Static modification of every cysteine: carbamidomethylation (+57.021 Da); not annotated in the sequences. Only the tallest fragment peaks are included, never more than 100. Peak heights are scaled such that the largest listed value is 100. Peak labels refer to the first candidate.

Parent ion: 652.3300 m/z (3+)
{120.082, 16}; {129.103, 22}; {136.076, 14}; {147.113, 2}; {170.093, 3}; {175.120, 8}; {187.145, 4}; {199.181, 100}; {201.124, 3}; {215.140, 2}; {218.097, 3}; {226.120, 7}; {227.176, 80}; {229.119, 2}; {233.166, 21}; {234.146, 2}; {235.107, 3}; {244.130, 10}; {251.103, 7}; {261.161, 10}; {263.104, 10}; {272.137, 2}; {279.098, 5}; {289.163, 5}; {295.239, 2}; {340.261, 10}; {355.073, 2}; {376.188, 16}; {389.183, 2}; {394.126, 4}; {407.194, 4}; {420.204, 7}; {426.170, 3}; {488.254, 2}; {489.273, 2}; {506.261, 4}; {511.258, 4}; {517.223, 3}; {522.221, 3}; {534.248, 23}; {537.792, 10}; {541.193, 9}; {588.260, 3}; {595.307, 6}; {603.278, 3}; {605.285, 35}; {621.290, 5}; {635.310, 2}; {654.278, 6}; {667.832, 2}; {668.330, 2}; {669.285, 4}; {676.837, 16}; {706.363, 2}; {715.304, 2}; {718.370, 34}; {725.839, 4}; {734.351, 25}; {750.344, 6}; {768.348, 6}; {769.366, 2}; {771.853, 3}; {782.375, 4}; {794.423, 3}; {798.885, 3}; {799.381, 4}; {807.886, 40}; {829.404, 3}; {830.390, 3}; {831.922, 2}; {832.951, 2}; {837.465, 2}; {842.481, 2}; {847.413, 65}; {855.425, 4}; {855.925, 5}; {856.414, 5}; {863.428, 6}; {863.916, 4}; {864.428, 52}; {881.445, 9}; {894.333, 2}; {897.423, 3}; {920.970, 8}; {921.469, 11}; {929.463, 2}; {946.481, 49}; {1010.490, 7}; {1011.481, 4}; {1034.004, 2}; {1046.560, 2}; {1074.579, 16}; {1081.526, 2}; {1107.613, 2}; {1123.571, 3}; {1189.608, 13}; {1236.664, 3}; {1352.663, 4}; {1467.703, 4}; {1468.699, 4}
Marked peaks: 175.12: y1, 289.16: y2, 420.20: y3, 534.25: y4, 605.29: y5, 718.37: y6, 847.41: y7, 946.48: y8, 1074.58: y9, 537.79: y9^2+, 1189.61: y10, 595.31: y10^2+, 1352.66: y11, 676.84: y11^2+, 1467.70: y12, 734.35: y12^2+, 807.89: y13^2+, 864.43: y14^2+, 920.97: y15^2+, 227.18: b2, 340.26: b3, 1107.61: b9, 1236.66: b10, 272.14: y2-NH3, 517.22: y4-NH3, 588.26: y5-NH3, 829.40: y7-H2O, 830.39: y7-NH3, 929.46: y8-NH3, 667.83: y11-H2O^2+, 668.33: y11-NH3^2+, 725.84: y12-NH3^2+, 798.89: y13-H2O^2+, 799.38: y13-NH3^2+, 855.43: y14-H2O^2+, 881.45: b15-H2O^2+, 199.18: a2, 201.12: internal VE-CO, 229.12: internal VE, 233.17: internal LF-CO, 235.11: internal FD-CO, 244.13: internal DK, 251.10: internal DY-CO, 261.16: internal LF, 263.10: internal FD, 279.10: internal DY, 376.19: internal LFD, 394.13: internal DYD, 407.19: internal YDK, 426.17: internal FDY, 489.27: internal LLFD, 506.26: internal YDKV, 522.22: internal DYDK, 541.19: internal FDYD, 120.08: imm(F), 136.08: imm(Y), 855.93: y14-H2O^2+ iso1, 921.47: y15^2+ iso1, 1468.70: y12 iso1
Peptide: LLLFDYDKVELANMNR picked at isotope +1 [probable]
PTMs: none
Calculated monoisotopic mass: 1953.0030 Da
Intensity explained: 84%
Protein: Ubiquitin-like modifier-activating enzyme 5 (UBA5, Q9GZZ9)
Order taken from the database: none

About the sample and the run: Sampled organism(s): Homo sapiens. Peptides were generated by digestion with trypsin. Ion dissociation was performed by HCD.